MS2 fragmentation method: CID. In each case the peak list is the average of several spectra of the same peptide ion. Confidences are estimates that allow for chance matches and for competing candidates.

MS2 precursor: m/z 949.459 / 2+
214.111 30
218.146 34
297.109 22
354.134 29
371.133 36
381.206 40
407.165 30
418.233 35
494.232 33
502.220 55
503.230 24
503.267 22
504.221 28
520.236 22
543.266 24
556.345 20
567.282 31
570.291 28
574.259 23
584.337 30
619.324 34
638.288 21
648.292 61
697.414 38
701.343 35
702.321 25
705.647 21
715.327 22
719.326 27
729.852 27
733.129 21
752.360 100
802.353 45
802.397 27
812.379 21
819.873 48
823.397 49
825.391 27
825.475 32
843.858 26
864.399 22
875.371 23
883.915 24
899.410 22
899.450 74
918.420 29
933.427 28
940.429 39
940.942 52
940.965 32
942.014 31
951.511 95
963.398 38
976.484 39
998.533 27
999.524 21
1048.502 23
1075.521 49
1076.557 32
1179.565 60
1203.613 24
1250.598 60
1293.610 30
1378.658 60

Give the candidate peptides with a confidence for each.
MSTSIQADQLAGQWYAK
Estimated probability: 99%

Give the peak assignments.
y2	218.146
y3	381.206
b5-H2O	502.220
b5-H2O 13C	503.230
b5	520.236
y4	567.282
b6	648.292
b7	719.326
y6	752.360
y7	823.397
y16++	883.915
precursor-H2O++	940.429
precursor-NH3++	940.942
y10	1179.565
y11	1250.598
y12	1378.658

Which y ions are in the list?
y2, y3, y4, y6, y7, y10, y11, y12 and y16.

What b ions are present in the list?
b5, b6 and b7.

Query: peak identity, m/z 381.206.
The peak at m/z 381.206 is y3: the last 3 residues (YAK), charge 1+.